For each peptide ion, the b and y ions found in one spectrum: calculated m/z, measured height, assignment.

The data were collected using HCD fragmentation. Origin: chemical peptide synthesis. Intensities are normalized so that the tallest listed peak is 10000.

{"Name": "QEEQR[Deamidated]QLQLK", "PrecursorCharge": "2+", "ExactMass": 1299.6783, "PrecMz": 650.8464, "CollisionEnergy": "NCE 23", "mass_to_charge": [147.11, 258.11, 260.20, 387.15, 388.26, 457.77, 501.34, 515.21, 522.30, 672.29, 786.48, 800.35, 913.44, 914.54, 1041.50, 1043.58, 1154.58, 1172.63], "y": [7998, 6699, 10000, 3201, 7998, 2100, 8999, 900, 1500, 900, 4900, 600, 1000, 3000, 900, 6201, 700, 300], "annotation": ["y(1)", "b(2)", "y(2)", "b(3)", "y(3)", "y(7) 2+", "y(4)", "b(4)", "y(8) 2+", "b(5)", "y(6)", "b(6)", "b(7)", "y(7)", "b(8)", "y(8)", "b(9)", "y(9)"]}

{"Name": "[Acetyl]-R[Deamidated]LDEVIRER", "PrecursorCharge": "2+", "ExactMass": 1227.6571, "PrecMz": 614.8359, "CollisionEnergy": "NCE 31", "mass_to_charge": [175.12, 200.10, 287.18, 304.16, 336.71, 385.21, 401.23, 458.75, 460.26, 515.29, 573.35, 672.42, 801.46, 916.48, 1029.57, 1054.55], "y": [3799, 2500, 200, 600, 900, 300, 10000, 1000, 200, 2500, 200, 700, 700, 500, 1500, 800], "annotation": ["y(1)", "b(1)", "y(4) 2+", "y(2)", "y(5) 2+", "b(6) 2+", "y(6) 2+", "y(7) 2+", "y(3)", "y(8) 2+", "y(4)", "y(5)", "y(6)", "y(7)", "y(8)", "b(8)"]}

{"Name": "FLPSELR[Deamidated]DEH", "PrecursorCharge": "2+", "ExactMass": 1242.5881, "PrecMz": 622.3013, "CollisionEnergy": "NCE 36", "mass_to_charge": [156.08, 261.16, 285.12, 400.15, 492.23, 557.23, 670.32, 799.36, 886.39, 983.44], "y": [7798, 2600, 3999, 10000, 3301, 700, 900, 600, 1000, 2300], "annotation": ["y(1)", "b(2)", "y(2)", "y(3)", "y(8) 2+", "y(4)", "y(5)", "y(6)", "y(7)", "y(8)"]}